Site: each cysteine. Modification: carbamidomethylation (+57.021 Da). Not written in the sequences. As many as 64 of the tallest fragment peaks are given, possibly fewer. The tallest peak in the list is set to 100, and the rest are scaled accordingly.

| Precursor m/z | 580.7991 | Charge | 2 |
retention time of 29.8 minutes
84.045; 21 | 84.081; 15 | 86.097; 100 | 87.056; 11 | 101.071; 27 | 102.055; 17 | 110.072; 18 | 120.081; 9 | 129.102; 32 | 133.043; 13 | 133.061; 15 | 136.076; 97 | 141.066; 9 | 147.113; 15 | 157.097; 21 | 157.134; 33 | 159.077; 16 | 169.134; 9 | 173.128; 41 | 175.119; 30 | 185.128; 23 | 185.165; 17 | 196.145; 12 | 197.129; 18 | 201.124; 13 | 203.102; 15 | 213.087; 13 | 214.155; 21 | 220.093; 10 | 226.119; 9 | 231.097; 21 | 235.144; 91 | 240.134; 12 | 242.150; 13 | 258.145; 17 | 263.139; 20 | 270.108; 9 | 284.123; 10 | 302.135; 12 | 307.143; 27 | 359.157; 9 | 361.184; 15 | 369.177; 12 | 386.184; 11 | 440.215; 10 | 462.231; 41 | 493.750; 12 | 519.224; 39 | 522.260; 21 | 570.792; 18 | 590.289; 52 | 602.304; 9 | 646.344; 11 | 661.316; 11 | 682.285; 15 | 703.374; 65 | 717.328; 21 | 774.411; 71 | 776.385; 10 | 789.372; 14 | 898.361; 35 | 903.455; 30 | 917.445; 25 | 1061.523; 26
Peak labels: y1 (175.119); y3 (361.184); y4 (462.231); y5 (590.289); y6 (703.374); y7 (774.411); y8 (903.455); y10 (1061.523); b2 (157.097); b3 (258.145); y9-18(2+) (493.750); y10-18(2+) (522.260); b3-18 (240.134); b4-18 (369.177); b5-18 (440.215); a2 (129.102); int TEA-18 (284.123); int TEA (302.135); int GTEA (359.157); E-18 immonium (84.045); L/I immonium (86.097); Q immonium (101.071); E immonium (102.055)
Top candidate: VGTEALQTGER, 0.99
Mods: none
Molecular formula: C47H81N15O19
Precursor error: +0.3 ppm
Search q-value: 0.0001
Protein match: RNA helicase (GL50803_0015048, A8BQW1)
Position in protein: 88-98
Stretches of unproven order: G9-E10

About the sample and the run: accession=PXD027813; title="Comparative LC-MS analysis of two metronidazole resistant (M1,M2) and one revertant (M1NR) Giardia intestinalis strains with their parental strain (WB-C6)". Sample from Giardia lamblia ATCC 50803. Sample conditions: material: trophozoite cells; medium: TYI-S-33; strain: WB-C6; genotype: parental, metronidazole sensitive. The digestion used trypsin. These are HCD spectra acquired on Q Exactive Plus.